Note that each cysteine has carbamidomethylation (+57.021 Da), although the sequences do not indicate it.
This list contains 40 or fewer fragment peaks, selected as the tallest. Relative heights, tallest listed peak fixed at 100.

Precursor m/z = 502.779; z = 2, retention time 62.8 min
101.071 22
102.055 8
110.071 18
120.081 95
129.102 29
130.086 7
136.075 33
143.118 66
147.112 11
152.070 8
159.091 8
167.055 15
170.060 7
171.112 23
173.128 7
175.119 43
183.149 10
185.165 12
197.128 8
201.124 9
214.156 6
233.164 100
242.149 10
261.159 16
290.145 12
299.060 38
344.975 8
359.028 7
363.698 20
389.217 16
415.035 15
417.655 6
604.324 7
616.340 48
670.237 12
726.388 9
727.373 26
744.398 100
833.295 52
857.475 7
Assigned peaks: 175.119 -> y1 +R; 290.145 -> y2 +D; 744.398 -> y6; 857.475 -> y7 +I; 261.159 -> b2 +FI; 389.217 -> b3 +Q; 616.340 -> b5 +LN; 726.388 -> y6-H2O; 727.373 -> y6-NH3; 363.698 -> y6-H2O^2; 233.164 -> a2; 214.156 -> int. IQ-CO; 242.149 -> int. IQ; 101.071 -> immonium Q; 120.081 -> immonium F
Top hit: FIQLNVDR
Probability correct: 0.99
Modified residues: none
Share of listed intensity explained: 56%
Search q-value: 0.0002
Order not shown by the fragments: L4-N5

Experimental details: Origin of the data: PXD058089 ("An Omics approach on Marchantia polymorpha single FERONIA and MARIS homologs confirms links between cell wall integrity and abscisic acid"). Species of origin: Marchantia polymorpha. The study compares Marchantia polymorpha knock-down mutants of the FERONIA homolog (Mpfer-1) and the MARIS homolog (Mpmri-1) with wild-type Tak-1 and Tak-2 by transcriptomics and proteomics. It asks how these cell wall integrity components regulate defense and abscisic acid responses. Sample conditions: run type: fraction series; material: thallus with rhizoids; pooled conditions: Tak-1, Tak-2, Mpfer-1, Mpmri-1; extract: strong cation exchange fractionation; fraction: SCX fraction 8. Protease used: trypsin. The fragmentation method was HCD, and the measurements were made on Q Exactive Plus.